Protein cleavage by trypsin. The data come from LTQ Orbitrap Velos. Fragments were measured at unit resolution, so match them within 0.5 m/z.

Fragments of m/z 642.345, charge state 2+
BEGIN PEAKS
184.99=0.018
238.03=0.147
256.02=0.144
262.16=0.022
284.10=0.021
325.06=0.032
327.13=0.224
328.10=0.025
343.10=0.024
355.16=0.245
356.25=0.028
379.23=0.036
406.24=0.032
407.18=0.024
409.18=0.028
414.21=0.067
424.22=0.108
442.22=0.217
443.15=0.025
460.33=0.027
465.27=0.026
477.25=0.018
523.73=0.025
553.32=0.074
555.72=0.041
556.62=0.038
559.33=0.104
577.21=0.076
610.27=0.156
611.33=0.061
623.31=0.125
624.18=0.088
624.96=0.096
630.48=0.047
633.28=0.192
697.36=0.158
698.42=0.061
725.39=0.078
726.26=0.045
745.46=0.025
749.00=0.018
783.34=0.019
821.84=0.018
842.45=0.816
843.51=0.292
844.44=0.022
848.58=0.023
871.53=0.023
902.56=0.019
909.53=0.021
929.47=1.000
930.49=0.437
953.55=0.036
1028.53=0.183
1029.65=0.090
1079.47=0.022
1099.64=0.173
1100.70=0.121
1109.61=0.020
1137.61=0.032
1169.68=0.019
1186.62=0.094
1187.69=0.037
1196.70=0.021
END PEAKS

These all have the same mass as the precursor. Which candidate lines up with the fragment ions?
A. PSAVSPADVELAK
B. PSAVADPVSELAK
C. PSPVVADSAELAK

Best fit: A

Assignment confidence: 99%
Marked peaks: 460.33 (y_4) | 559.33 (y_5) | 745.46 (y_7) | 842.45 (y_8) | 929.47 (y_9) | 465.27 (y_9^2) | 1028.53 (y_10) | 1099.64 (y_11) | 1186.62 (y_12) | 184.99 (b_2) | 256.02 (b_3) | 355.16 (b_4) | 442.22 (b_5) | 610.27 (b_7) | 725.39 (b_8) | 953.55 (b_10) | 1137.61 (b_12) | 238.03 (b_3-H2O) | 424.22 (b_5-H2O) | 327.13 (a_4) | 414.21 (a_5) | 697.36 (a_8) | 633.28 (p-H2O^2) | 356.25 (b_4 isotope) | 611.33 (b_7 isotope) | 726.26 (b_8 isotope) | 843.51 (y_8 isotope) | 930.49 (y_9 isotope) | 1029.65 (y_10 isotope) | 1100.70 (y_11 isotope) | 1187.69 (y_12 isotope)